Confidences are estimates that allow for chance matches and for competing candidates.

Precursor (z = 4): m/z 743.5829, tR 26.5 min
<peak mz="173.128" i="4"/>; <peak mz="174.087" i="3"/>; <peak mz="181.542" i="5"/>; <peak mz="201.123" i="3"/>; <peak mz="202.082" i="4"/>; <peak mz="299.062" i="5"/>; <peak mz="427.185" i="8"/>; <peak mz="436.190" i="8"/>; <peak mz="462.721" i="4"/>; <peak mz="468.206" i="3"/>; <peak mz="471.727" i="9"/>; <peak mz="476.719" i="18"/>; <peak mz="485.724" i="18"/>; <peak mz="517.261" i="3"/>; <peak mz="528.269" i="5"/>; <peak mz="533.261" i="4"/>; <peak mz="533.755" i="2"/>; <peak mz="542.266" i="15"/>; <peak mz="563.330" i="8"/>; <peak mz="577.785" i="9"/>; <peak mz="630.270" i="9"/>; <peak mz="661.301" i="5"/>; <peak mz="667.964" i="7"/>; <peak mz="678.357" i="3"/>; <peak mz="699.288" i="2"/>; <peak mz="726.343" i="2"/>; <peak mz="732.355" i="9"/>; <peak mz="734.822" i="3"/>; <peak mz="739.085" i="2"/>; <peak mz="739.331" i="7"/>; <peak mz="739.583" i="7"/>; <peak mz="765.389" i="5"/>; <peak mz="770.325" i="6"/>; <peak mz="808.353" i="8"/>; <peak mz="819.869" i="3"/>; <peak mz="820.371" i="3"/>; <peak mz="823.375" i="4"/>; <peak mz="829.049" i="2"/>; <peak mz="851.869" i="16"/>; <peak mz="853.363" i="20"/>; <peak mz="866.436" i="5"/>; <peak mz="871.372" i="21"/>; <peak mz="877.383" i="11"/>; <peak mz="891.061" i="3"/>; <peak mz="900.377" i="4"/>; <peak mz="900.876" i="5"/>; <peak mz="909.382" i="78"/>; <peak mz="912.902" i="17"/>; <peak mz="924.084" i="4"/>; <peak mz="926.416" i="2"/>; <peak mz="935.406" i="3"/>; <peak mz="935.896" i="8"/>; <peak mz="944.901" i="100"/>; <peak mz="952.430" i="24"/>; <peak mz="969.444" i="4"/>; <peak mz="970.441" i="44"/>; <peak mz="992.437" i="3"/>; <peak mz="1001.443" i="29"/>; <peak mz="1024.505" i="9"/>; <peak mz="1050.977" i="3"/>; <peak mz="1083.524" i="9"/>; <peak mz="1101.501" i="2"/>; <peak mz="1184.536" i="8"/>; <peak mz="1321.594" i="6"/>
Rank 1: NSVC[Carbamidomethyl]HTATVIAN[Deamidated]SFM[Oxidation]HC[Carbamidomethyl]GTTSDQFLR (very high)
Modifications: carbamidomethylation on C4, deamidation on N12, oxidation on M15 and carbamidomethylation on C17
Share of listed intensity explained: 92%
Residues the ladder does not order: N1-S2, C4-T6, G18-T19, Q23-R26
Peak identities: 563.330: y4 | 678.357: y5 | 765.389: y6 | 866.436: y7 | 1024.505: y9 | 1184.536: y10 | 1321.594: y11 | 661.301: y11²⁺ | 734.822: y12²⁺ | 808.353: y13²⁺ | 851.869: y14²⁺ | 909.382: y15²⁺ | 944.901: y16²⁺ | 630.270: y16³⁺ | 1001.443: y17²⁺ | 667.964: y17³⁺ | 1050.977: y18²⁺ | 1101.501: y19²⁺ | 891.061: y23³⁺ | 924.084: y24³⁺ | 202.082: b2 | 699.288: b6 | 770.325: b7 | 871.372: b8 | 436.190: b8²⁺ | 970.441: b9 | 485.724: b9²⁺ | 1083.524: b10 | 542.266: b10²⁺ | 577.785: b11²⁺ | 819.869: y14-CH4SO²⁺ | 877.383: y15-CH4SO²⁺ | 900.377: y15-H2O²⁺ | 900.876: y15-NH3²⁺ | 912.902: y16-CH4SO²⁺ | 935.896: y16-H2O²⁺ | 969.444: y17-CH4SO²⁺ | 992.437: y17-H2O²⁺ | 853.363: b8-H2O | 427.185: b8-H2O²⁺ | 952.430: b9-H2O | 476.719: b9-H2O²⁺ | 533.261: b10-H2O²⁺ | 533.755: b10-NH3²⁺ | 174.087: a2 | 739.085: precursor-H2O⁴⁺ | 739.331: precursor-NH3⁴⁺ | 173.128: internal TV-CO | 201.123: internal TV | 739.583: precursor-NH3⁴⁺ iso1 | 820.371: y14-CH4SO²⁺ iso1

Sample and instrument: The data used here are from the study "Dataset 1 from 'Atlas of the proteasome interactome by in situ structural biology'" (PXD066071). Sample origin: Homo sapiens. Experimental condition: treatment: in situ SDA crosslinking with UV; fraction: SEC fraction 7. For digestion, trypsin was used. Instrument = Orbitrap Eclipse.